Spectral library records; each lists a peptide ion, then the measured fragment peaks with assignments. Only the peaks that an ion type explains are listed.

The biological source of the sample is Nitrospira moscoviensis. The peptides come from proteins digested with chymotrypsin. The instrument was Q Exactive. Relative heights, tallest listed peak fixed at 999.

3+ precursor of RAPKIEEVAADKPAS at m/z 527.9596
[228.147] 348 = b2, [256.129] 167 = y3-H2O, [258.109] 174 = int(AAD)
[274.140] 999 = y3, [274.687] 544 = b5-H2O++, [283.694] 142 = b5++
[297.194] 199 = int(APK), [315.167] 141 = int(ADK), [348.214] 151 = b6++
[386.205] 219 = int(AADK), [402.237] 177 = y4, [412.736] 219 = b7++
[453.296] 783 = b4, [462.270] 189 = b8++, [517.263] 166 = y5
[538.383] 208 = a5, [566.379] 260 = b5, [588.300] 270 = y6
[659.336] 460 = y7, [695.424] 221 = b6, [824.464] 248 = b7
[1180.637] 161 = b11
Probability: 99%